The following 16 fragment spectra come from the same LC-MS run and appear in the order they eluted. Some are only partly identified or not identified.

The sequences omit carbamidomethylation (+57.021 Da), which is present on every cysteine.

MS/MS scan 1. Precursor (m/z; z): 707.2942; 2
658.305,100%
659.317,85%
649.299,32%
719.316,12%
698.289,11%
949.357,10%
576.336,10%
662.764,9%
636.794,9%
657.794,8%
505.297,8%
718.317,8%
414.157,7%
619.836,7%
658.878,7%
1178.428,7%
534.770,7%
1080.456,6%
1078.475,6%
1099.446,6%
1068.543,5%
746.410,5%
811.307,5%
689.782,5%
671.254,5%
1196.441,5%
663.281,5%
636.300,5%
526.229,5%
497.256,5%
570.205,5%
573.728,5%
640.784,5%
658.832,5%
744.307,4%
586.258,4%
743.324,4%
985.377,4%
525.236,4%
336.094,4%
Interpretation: SCGHQTS(ph)ASSLKA
Confidence: 95%
Other candidates: none
Modifications: phosphorylation on S7
Theoretical neutral mass: 1412.5755 Da
Taxon: Homo sapiens
Peptide ends: one end was not made by the enzyme
Peak annotations: 658.305 = parent-H3PO4++; 698.289 = parent-H2O++; 576.336 = y6; 662.764 = b12++; 505.297 = y5; 1178.428 = b11-H2O; 534.770 = y11-H3PO4++; 1068.543 = y11-H3PO4; 746.410 = y8-H3PO4; 811.307 = b8-H3PO4; 671.254 = b6; 1196.441 = b11; 570.205 = b5; 743.324 = y7; 985.377 = b10-H3PO4

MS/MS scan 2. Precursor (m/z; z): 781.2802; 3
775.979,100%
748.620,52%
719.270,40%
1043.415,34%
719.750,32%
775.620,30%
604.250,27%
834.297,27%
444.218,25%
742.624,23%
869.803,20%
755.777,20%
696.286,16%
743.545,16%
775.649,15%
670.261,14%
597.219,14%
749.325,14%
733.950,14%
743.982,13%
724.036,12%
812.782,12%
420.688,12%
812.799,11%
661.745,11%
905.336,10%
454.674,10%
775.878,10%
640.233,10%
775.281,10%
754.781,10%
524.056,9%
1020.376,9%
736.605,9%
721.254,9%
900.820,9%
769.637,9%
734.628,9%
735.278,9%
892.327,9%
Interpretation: PKPDGEDTS(ph)GEEDADDCPGDR
Confidence: 80%
Other candidates: PKPDGEDT(ph)SGEEDADDCPGDR, probability 10%
Too few site-determining ions to place the modification firmly.
Taxon: Homo sapiens
Peak annotations (top candidate): 748.620 = parent-H3PO4+++; 719.270 = y6; 775.620 = parent-NH3+++; 604.250 = y5; 834.297 = y7; 444.218 = y4; 869.803 = b16++; 670.261 = b13-H3PO4++; 597.219 = b11++; 420.688 = b8++; 661.745 = b12++; 905.336 = y8; 775.281 = parent-H2O+++; 754.781 = b14++; 1020.376 = y9; 900.820 = b17-H3PO4++

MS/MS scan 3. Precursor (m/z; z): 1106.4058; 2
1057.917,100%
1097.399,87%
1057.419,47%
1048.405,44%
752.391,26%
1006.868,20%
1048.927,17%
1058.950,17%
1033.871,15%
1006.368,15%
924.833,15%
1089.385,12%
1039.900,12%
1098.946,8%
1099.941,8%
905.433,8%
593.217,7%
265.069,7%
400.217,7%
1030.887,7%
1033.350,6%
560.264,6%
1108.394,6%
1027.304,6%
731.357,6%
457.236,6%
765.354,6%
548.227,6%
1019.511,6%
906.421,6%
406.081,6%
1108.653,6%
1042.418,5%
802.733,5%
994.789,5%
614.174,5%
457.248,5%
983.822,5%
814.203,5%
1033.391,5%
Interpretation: EAYNDSSDEES(ph)SSHHGPGVQ
Confidence: 35%
Other candidates: EAYNDS(ph)SDEESSSHHGPGVQ, probability 15%; EAYNDSS(ph)DEESSSHHGPGVQ, probability 15%; EAYNDSSDEESSS(ph)HHGPGVQ, probability 10%; anything else, probability 25%
Too few site-determining ions to place the modification firmly.
Peak annotations (top candidate): 1057.917 = parent-H3PO4++ isotope; 1097.399 = parent-H2O++; 1057.419 = parent-H3PO4++; 1006.868 = y18++ isotope; 1006.368 = y18++; 924.833 = y17++; 905.433 = y9; 593.217 = b5; 400.217 = y4; 731.357 = y7; 457.236 = y5; 983.822 = b18++; 1033.391 = b19++

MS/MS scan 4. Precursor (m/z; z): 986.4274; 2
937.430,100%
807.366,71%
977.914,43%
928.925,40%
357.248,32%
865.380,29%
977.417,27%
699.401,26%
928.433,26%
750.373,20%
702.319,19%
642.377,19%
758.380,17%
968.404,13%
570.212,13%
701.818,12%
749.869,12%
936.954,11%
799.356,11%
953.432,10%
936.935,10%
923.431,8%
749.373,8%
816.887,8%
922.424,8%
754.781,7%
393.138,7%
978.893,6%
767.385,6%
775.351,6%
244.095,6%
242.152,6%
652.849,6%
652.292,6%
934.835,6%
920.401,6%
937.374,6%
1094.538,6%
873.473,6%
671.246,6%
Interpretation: NEDPNPNTHSS(ph)GPSTPLK
Confidence: 40%
Other candidates: NEDPNPNTHS(ph)SGPSTPLK, probability 35%; NEDPNPNT(ph)HSSGPSTPLK, probability 10%
Too few site-determining ions to place the modification firmly.
Taxon: Homo sapiens
Peak annotations (top candidate): 937.430 = parent-H3PO4++; 807.366 = y15++; 977.914 = parent-NH3++; 357.248 = y3; 977.417 = parent-H2O++; 699.401 = y7; 702.319 = y13++ isotope; 642.377 = y6; 758.380 = y15-H3PO4++; 570.212 = b5; 701.818 = y13++; 953.432 = y9; 244.095 = b2; 920.401 = y17-H2O++

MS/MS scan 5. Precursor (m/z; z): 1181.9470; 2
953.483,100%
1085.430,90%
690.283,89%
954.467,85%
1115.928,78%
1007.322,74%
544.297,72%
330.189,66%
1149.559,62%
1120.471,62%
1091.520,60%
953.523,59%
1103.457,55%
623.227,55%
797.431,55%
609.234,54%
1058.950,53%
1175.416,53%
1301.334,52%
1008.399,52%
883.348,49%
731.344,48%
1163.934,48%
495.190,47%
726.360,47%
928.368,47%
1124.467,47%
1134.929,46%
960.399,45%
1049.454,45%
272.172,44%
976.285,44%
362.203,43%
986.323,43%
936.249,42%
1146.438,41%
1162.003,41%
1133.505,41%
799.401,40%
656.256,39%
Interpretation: SDFGSESGGCGDSS(ph)PGPSASQGPR
Confidence: 50%
Other candidates: SDFGSESGGCGDS(ph)SPGPSASQGPR, probability 15%; anything else, probability 35%
Too few site-determining ions to place the modification firmly.
Peak annotations (top candidate): 953.483 = y10; 690.283 = y14++; 1120.471 = y11; 1103.457 = y11-NH3; 623.227 = b6; 272.172 = y2; 799.401 = y8

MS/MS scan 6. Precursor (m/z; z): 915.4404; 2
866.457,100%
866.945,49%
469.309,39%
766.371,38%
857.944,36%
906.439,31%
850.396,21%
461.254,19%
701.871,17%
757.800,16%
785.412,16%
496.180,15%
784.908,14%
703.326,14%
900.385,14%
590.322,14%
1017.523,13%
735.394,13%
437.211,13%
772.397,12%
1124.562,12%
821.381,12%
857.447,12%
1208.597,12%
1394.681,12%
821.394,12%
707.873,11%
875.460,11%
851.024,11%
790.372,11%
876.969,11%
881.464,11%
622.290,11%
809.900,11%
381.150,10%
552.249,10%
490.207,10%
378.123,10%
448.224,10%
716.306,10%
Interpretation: LGEHGQLDGLSSS(ph)PPKK
Confidence: 70%
Other candidates: LGEHGQLDGLS(ph)SSPPKK, probability 15%; LGEHGQLDGLSS(ph)SPPKK, probability 5%
Too few site-determining ions to place the modification firmly.
Taxon: Homo sapiens
Peak annotations (top candidate): 469.309 = y4; 906.439 = parent-H2O++; 850.396 = b8; 437.211 = b4; 821.381 = y15-H2O++; 622.290 = b6; 809.900 = y16-H3PO4++; 381.150 = GEHG internal

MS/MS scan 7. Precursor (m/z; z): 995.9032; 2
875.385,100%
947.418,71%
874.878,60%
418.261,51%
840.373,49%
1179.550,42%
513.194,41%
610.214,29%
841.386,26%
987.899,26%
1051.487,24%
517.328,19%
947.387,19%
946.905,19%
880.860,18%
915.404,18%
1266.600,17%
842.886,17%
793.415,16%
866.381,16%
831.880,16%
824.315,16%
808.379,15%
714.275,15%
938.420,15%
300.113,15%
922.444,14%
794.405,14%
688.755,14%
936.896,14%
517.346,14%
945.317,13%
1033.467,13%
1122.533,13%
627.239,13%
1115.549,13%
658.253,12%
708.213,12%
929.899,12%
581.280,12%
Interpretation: SGS(ph)PSDNSGAEEM(ox)EVSLAK
Confidence: 85%
Other candidates: S(ph)GSPSDNSGAEEM(ox)EVSLAK, probability 10%
Too few site-determining ions to place the modification firmly.
Modifications: phosphorylation on S3 and oxidation on M13
Theoretical neutral mass: 1989.7874 Da
Taxon: Homo sapiens
Peak annotations (top candidate): 875.385 = y17-H3PO4++ isotope; 874.878 = y17-H3PO4++; 418.261 = y4; 840.373 = y16++; 1179.550 = y11; 513.194 = b6-H3PO4; 1051.487 = y9; 517.328 = y5; 946.905 = parent-H3PO4++; 1266.600 = y12; 793.415 = y7; 714.275 = b8-H3PO4; 922.444 = y8; 1033.467 = y9-H2O; 1122.533 = y10; 627.239 = b7-H3PO4; 1115.549 = y11-CH4SO; 581.280 = y11-H2O++

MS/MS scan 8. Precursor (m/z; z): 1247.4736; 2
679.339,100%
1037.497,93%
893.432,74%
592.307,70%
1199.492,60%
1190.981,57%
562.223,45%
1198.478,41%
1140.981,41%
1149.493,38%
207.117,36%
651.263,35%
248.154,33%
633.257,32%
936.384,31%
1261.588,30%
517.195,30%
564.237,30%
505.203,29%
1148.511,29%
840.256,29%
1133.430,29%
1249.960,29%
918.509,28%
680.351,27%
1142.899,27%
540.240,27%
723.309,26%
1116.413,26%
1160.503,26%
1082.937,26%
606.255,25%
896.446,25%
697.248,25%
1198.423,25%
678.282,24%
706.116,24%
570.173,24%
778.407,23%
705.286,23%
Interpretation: KCVDKFCS(ph)DSSSDCGSSSGSVR isolated at M+2
Confidence: 25%
Other candidates: KCVDKFCSDS(ph)SSDCGSSSGSVR isolated at M+2, probability 10%; KCVDKFCSDSSS(ph)DCGSSSGSVR isolated at M+2, probability 10%; KCVDKFCSDSS(ph)SDCGSSSGSVR isolated at M+2, probability 5%; anything else, probability 50%
Too few site-determining ions to place the modification firmly.
Peak annotations (top candidate): 679.339 = y7; 592.307 = y6; 1133.430 = y21-H3PO4++; 778.407 = b6

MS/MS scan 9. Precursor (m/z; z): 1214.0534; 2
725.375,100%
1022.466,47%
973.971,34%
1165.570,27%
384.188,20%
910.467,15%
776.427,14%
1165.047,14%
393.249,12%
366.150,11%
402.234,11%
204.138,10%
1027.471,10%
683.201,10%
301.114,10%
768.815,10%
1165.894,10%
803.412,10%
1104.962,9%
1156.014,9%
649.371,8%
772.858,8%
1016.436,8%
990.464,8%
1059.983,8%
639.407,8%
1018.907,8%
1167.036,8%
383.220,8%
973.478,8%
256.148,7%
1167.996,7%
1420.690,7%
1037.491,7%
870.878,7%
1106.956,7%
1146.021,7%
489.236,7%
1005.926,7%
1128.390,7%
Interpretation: GPTQPPVVSSTNEGSPS(ph)PPEPTGK
Confidence: 55%
Other candidates: GPTQPPVVSSTNEGS(ph)PSPPEPTGK, probability 30%; anything else, probability 15%
Too few site-determining ions to place the modification firmly.
Taxon: Homo sapiens
Peak annotations (top candidate): 725.375 = y7; 1022.466 = y20++; 1165.570 = b12; 384.188 = b4; 776.427 = b8; 1165.047 = parent-H3PO4++; 393.249 = PPVV internal; 402.234 = y4; 204.138 = y2; 301.114 = NEG internal; 973.478 = y20-H3PO4++; 1420.690 = b15-H2O; 1037.491 = y21-H3PO4++

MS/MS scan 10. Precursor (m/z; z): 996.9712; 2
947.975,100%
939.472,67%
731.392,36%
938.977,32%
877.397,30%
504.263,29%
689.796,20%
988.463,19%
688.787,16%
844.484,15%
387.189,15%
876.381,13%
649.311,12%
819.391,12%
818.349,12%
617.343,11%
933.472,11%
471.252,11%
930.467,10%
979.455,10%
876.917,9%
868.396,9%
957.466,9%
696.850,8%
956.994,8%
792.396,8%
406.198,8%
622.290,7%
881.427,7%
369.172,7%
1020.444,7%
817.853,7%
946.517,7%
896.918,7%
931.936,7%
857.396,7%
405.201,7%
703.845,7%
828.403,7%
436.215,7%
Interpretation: LQTQGSS(ph)HETLNIVEEK
Confidence: 50%
Other candidates: LQTQGS(ph)SHETLNIVEEK, probability 20%; LQTQGSSHET(ph)LNIVEEK, probability 5%; anything else, probability 25%
Too few site-determining ions to place the modification firmly.
Peak annotations (top candidate): 947.975 = parent-H3PO4++; 731.392 = y6; 504.263 = y4; 988.463 = parent-NH3++; 688.787 = b12++; 844.484 = y7; 387.189 = y3-H2O; 876.381 = y15++; 617.343 = y5; 471.252 = b4; 405.201 = y3

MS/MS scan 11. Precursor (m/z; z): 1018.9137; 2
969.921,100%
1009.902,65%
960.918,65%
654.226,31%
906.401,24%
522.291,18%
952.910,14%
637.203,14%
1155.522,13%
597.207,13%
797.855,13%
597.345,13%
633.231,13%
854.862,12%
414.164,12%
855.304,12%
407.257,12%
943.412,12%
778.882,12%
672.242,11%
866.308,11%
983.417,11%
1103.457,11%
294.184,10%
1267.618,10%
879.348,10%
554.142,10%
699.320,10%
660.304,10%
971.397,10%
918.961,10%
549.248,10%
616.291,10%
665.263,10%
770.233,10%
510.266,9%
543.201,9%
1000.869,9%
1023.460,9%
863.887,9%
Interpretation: ESQS(ph)EEIDCNDKDLFK
Confidence: 70%
Other candidates: anything else, probability 30%
Peak annotations: 969.921 = parent-H3PO4++; 1009.902 = parent-H2O++; 522.291 = y4; 797.855 = y13-H3PO4++; 414.164 = b4-H3PO4; 672.242 = b6-H3PO4; 294.184 = y2; 1267.618 = y10; 770.233 = b6; 543.201 = b5-H3PO4

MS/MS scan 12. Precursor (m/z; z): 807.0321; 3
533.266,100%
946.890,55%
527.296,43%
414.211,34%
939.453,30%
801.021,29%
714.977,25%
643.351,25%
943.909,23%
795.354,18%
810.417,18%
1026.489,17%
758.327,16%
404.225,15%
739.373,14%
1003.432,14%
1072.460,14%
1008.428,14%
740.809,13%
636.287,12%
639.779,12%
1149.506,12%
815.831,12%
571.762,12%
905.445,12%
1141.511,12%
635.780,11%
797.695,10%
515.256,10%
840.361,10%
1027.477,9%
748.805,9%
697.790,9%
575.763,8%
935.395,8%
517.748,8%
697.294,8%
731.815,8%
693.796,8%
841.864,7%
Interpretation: IYHLPDAESDEDEDFKE(-h2o)QTR
Confidence: 60%
Other candidates: IYHLPDAESDEDED(-h2o)FKEQTR, probability 20%; IYHLPDAESDEDEDFKEQT(-h2o)R, probability 5%; anything else, probability 15%
Too few site-determining ions to place the modification firmly.
Taxon: Homo sapiens
Peak annotations (top candidate): 946.890 = y16++; 527.296 = b4; 414.211 = b3; 939.453 = b8; 801.021 = parent-H2O+++; 714.977 = y18+++; 643.351 = y5; 943.909 = b16-H2O++; 810.417 = b7; 1026.489 = b9; 404.225 = y3; 739.373 = b6; 1003.432 = y17++; 1072.460 = b18++; 1008.428 = b17++; 740.809 = y12++; 636.287 = b11++ isotope; 639.779 = y10++; 1149.506 = y9; 905.445 = y7; 1141.511 = b10; 635.780 = b11++; 515.256 = y4; 748.805 = b13-H2O++; 697.790 = y11++ isotope; 517.748 = y8++; 697.294 = y11++; 731.815 = y12-H2O++

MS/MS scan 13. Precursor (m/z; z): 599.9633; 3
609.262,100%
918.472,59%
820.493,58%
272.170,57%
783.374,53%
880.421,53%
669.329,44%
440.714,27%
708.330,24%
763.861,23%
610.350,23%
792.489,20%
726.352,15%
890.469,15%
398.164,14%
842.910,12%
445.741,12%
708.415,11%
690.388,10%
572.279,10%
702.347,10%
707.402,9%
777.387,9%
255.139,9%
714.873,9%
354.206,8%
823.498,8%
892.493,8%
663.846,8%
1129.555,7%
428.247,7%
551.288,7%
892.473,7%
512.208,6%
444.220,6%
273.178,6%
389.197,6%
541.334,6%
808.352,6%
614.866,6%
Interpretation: LGEKLS(ph)PLPGGPGAGDPR
Confidence: 99%
Other candidates: none
Modifications: phosphorylation on S6
Theoretical neutral mass: 1796.8822 Da
Taxon: Homo sapiens
Peptide ends: one end was not made by the enzyme
Peak annotations: 918.472 = b8; 820.493 = b8-H3PO4; 272.170 = y2; 783.374 = y9; 880.421 = y10; 669.329 = y7; 440.714 = y10++; 708.330 = b6; 763.861 = b16++; 610.350 = b6-H3PO4; 726.352 = y8; 890.469 = a8; 398.164 = PGAGD internal; 842.910 = y17++; 572.279 = y6; 707.402 = b7-H3PO4; 714.873 = b16-H3PO4++; 354.206 = b7-H3PO4++; 1129.555 = b11; 428.247 = b4; 444.220 = y4; 541.334 = b5

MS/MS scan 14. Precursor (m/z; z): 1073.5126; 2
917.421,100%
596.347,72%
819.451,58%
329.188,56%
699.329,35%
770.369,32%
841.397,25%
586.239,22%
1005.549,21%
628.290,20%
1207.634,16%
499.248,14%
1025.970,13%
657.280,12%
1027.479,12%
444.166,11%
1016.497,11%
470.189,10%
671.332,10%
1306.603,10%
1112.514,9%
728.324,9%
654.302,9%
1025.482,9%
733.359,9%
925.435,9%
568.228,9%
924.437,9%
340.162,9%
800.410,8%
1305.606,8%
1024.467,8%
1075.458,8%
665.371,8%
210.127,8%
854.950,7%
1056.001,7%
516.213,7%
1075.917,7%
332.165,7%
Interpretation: LAAGGEEAAATTSVPGS(ph)PGLPGR
Confidence: 99%
Other candidates: none
Modifications: phosphorylation on S17
Theoretical neutral mass: 2145.0103 Da
Taxon: Homo sapiens
Peptide ends: one end was not made by the enzyme
Peak annotations: 917.421 = y9; 596.347 = y6; 819.451 = y9-H3PO4; 329.188 = y3; 699.329 = b8; 770.369 = b9; 841.397 = b10; 1005.549 = y11-H3PO4; 628.290 = b7; 1207.634 = y13-H3PO4; 499.248 = b6; 1016.497 = y10; 671.332 = a8; 1306.603 = y13 isotope; 1112.514 = b13-H2O; 1025.482 = b12-H2O; 925.435 = b11-H2O isotope; 924.437 = b11-H2O; 1305.606 = y13; 665.371 = y7-H3PO4

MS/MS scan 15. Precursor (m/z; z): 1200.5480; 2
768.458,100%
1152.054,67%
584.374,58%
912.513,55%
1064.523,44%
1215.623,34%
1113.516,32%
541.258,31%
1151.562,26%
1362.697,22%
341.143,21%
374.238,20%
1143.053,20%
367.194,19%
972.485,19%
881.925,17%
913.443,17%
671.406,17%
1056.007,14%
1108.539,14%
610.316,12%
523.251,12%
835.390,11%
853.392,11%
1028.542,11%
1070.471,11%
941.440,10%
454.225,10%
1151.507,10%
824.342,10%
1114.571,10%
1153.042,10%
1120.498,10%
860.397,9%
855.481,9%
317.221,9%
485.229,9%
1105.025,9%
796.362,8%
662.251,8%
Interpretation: SSPSIS(ph)PNTSFTSDGSPSPLGGIK
Confidence: 85%
Other candidates: SSPSISPNTS(ph)FTSDGSPSPLGGIK, probability 10%
Too few site-determining ions to place the modification firmly.
Modifications: phosphorylation on S6
Theoretical neutral mass: 2399.0894 Da
Taxon: Homo sapiens
Peptide ends: one end was not made by the enzyme
Peak annotations (top candidate): 768.458 = y8; 1152.054 = parent-H3PO4++ isotope; 584.374 = y6; 912.513 = y10; 1064.523 = y22-H3PO4++; 1215.623 = y13; 1113.516 = y22++; 541.258 = b6-H3PO4; 1151.562 = parent-H3PO4++; 1362.697 = y14; 341.143 = b4-H2O; 374.238 = y4; 972.485 = y20-H3PO4++; 671.406 = y7; 853.392 = b9-H3PO4; 454.225 = b5-H2O; 1114.571 = y12; 855.481 = y9; 317.221 = y3

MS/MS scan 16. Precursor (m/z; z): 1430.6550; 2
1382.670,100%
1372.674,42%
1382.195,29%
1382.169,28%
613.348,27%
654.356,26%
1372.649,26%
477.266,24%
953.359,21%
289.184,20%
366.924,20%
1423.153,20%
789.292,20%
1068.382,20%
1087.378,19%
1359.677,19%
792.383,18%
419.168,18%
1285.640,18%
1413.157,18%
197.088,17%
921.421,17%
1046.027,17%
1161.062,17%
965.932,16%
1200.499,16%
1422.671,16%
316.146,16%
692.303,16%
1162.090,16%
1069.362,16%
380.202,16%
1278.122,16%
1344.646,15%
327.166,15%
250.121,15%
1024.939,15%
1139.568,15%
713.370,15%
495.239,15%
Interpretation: SS(ph)PTSPTSCTPPPRPPVLEEWTSAAK
Confidence: 20%
Other candidates: S(ph)SPTSPTSCTPPPRPPVLEEWTSAAK, probability 20%; SSPTS(ph)PTSCTPPPRPPVLEEWTSAAK, probability 10%; anything else, probability 50%
Too few site-determining ions to place the modification firmly.
Peak annotations (top candidate): 477.266 = y5; 289.184 = y3; 1068.382 = b10-H2O; 792.383 = y7; 921.421 = y8; 1161.062 = y21++

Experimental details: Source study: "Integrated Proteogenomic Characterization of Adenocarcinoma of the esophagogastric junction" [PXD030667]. This one is from Homo sapiens. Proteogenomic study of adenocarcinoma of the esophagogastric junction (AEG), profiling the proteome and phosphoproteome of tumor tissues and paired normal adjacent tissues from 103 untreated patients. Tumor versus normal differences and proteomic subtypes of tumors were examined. Proteolysis was carried out with trypsin. For these measurements the instrument was autoflex.